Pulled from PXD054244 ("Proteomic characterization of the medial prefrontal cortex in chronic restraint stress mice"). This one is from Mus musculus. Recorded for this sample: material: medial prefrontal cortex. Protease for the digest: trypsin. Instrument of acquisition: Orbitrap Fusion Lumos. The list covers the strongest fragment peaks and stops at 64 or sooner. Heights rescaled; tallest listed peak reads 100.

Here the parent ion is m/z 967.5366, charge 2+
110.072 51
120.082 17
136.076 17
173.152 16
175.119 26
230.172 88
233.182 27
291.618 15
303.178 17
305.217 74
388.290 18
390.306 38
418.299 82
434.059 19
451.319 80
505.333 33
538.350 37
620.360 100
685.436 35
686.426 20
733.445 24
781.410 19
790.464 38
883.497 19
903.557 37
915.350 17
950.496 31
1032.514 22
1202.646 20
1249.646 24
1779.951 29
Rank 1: (tmtpro)-ISDLGLAC(cam)DFSK(tmtpro), 99%
PTMs: a TMTpro tag on the N-terminus, carbamidomethylation on C8 and a TMTpro tag on K12
Theoretical neutral mass: 1933.0476 Da
Error: +5.7 ppm
Intensity explained: 54%
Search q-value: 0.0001
Marked peaks: 620.360 = b3, 418.299 = b1, 451.319 = y1, 305.217 = intact tag, 390.306 = a1, 790.464 = b5, 538.350 = y2, 903.557 = b6, 505.333 = b2, 733.445 = b4, 1249.646 = b9, 120.082 = immonium F